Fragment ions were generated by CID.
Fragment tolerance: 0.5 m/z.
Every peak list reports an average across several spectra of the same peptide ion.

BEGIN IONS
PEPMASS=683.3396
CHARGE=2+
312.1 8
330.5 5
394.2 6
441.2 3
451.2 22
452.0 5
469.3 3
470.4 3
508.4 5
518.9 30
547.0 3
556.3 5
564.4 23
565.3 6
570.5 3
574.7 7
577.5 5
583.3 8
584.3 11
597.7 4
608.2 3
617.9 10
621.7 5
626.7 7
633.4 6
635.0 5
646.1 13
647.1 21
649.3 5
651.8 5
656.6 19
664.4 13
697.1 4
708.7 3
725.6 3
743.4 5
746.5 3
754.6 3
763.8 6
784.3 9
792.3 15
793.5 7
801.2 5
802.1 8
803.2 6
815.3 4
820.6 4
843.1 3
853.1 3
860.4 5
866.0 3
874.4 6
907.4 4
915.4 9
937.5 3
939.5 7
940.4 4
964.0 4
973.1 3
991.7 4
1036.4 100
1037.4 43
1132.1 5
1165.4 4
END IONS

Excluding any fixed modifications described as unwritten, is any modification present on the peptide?
Yes, namely carbamidomethylation on C10.

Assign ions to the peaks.
1036.4 = y9; 1037.4 = y9 iso1; 518.9 = y9++; 564.4 = y5; 451.2 = y4; 792.3 = y7; 617.9 = y11-H2O++; 784.3 = b7-H2O; 915.4 = b8; 312.1 = b3-H2O; 583.3 = y10++; 939.5 = y8; 394.2 = y3; 565.3 = y5 iso1; 556.3 = b5-H2O; 940.4 = y8 iso1

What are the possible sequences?
LSEPFLDIGC[+57.0215]SK
Assignment confidence: high
Runners-up: none found

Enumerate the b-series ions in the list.
b8.

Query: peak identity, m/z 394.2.
The ion y3 gives the peak at m/z 394.2; it corresponds to the last 3 residues (CSK), charge 1+.